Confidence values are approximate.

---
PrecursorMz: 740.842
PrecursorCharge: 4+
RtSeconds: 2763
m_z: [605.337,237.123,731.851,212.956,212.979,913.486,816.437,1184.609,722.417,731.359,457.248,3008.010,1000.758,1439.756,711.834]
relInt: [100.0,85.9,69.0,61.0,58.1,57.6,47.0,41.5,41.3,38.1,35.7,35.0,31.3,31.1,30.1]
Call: TYEDGTISSNAANVEHPSC[Propionamide]PPNPAYVR, weak, 60%
Measured neutral mass: 2959.339 Da
Peak assignments: y5 (605.337) | a2 (237.123) | y8 (913.486) | y7 (816.437) | y8^2 (457.248)

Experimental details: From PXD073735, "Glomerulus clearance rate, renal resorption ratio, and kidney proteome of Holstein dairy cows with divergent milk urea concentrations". Species: Bos taurus. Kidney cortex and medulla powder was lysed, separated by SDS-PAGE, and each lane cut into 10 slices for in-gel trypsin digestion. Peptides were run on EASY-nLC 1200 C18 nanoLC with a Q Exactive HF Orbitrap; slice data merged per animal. Sample details: strain: German Holstein; material: kidney cortex and medulla; medium: total mixed ration, 15% crude protein. Protein digestion was performed with trypsin. Data acquired on Q Exactive HF.